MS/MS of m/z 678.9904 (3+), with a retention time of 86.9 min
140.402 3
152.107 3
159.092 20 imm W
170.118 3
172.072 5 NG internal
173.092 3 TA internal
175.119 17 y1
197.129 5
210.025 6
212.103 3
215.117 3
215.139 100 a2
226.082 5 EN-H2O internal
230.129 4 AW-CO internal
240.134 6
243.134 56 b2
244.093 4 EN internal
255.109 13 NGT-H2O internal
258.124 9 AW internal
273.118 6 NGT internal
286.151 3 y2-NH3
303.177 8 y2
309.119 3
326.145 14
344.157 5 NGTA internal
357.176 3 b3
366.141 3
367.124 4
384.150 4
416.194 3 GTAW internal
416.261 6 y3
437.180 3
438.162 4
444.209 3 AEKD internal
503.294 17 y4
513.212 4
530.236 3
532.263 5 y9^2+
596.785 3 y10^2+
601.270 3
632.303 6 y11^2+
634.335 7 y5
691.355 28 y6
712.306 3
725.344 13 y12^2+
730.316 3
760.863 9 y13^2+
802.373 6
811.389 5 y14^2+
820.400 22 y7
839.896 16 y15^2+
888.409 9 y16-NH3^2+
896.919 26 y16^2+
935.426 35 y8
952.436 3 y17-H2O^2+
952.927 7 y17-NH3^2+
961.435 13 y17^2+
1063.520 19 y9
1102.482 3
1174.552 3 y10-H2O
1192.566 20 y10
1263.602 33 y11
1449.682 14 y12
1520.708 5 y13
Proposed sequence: LENGTAWAEKDEGMSLQR
Confidence: 99%
PTMs: none
Chemical formula: C85H135N25O31S
Precursor mass error: +0.8 ppm
Protein: Uncharacterized protein (LtaPh_1912651, A0A640KEC3)
Residues the ladder does not order: none

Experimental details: Species listed for the study: Leishmania tarentolae and Trypanosoma cruzi cruzi. The digest was prepared with trypsin. The measurements used Q Exactive as the mass spectrometer and HCD for fragmentation.